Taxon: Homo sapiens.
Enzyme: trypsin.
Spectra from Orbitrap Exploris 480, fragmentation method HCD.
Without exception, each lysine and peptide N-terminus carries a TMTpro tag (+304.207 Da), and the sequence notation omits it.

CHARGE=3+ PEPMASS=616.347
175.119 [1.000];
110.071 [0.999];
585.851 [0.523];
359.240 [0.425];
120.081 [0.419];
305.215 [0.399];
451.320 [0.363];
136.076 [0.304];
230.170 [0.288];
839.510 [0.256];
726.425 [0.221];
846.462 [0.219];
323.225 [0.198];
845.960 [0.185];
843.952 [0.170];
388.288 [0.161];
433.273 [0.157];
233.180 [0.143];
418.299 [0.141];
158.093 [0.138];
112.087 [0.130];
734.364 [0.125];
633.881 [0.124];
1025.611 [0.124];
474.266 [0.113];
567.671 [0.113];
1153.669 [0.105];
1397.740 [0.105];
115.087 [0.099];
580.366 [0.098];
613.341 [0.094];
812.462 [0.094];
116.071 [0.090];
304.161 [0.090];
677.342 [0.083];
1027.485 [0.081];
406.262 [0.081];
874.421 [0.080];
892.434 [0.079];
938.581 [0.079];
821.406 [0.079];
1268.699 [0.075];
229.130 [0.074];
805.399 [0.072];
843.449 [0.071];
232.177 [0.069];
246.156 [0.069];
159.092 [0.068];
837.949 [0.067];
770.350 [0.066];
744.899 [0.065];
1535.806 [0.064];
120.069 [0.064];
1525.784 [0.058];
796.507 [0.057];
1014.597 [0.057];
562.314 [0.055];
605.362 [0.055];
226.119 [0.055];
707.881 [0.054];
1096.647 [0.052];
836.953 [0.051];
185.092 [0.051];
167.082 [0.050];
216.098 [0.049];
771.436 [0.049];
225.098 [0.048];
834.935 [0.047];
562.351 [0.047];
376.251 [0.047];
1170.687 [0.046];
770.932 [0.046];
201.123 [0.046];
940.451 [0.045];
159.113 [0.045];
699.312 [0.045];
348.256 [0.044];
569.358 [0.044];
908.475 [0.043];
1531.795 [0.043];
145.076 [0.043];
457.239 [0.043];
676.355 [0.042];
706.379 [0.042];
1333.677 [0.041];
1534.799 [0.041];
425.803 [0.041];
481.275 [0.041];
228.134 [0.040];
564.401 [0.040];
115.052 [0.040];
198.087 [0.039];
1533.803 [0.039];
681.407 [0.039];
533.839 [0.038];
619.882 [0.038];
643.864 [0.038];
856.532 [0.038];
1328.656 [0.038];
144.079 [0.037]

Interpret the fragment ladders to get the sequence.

In neutral form, the 3+ precursor at m/z 616.347 has a mass of 1846.019 Da.

y ladder (C-terminus first), start = water + proton (19.018):
y1 175.119: +156.101 = R
y2 246.156: +71.037 = A
y3 359.240: +113.084 = L/I
y4 474.266: +115.026 = D
y? 856.532: +382.266 = an unread stretch
y? 1170.687: +314.155 = tentatively Q + W, order unknown
How far from the last y ion to MH+? 676.34 = an unread stretch

Here is the b series, read from the N-terminus and starting from a proton (1.007):
b1 433.273: +432.266 = Q with the terminal +304.21
b2 562.314: +129.041 = E
b3 677.342: +115.028 = a gap consistent with D
b4 734.364: +57.022 = G
b5 805.399: +71.035 = A
b6 892.434: +87.035 = S

Across the two ladders, b 892.434 to the complement of y 856.532: 99.07 = V

From these steps alone: QE[gap 115.028]GASV[gap 382.266]DLAR. Each L may be isoleucine.

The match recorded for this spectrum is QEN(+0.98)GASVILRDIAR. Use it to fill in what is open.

115.028 = N(+0.98) (calculated 115.027)
382.266 = ILR (calculated 382.269)
Its calculated mass is 1846.023 Da, and the precursor gives 1846.019.

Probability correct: 0.99
Peak identities: 175.119 -> y_1, 246.156 -> y_2, 359.240 -> y_3, 474.266 -> y_4, 856.532 -> y_7, 1170.687 -> y_11, 585.851 -> y_11^2, 707.881 -> y_13^2, 433.273 -> b_1, 562.314 -> b_2, 677.342 -> b_3, 734.364 -> b_4, 805.399 -> b_5, 892.434 -> b_6, 744.899 -> b_11^2, 836.953 -> b_13^2, 158.093 -> y_1-NH3, 229.130 -> y_2-NH3, 457.239 -> y_4-NH3, 613.341 -> y_5-NH3, 726.425 -> y_6-NH3, 839.510 -> y_7-NH3, 938.581 -> y_8-NH3, 1025.611 -> y_9-NH3, 1096.647 -> y_10-NH3, 1153.669 -> y_11-NH3, 1268.699 -> y_12-NH3, 1397.740 -> y_13-NH3, 874.421 -> b_6-H2O, 198.087 -> int. GAS-H2O, 216.098 -> int. GAS, 112.087 -> imm R-NH3, 305.215 -> intact tag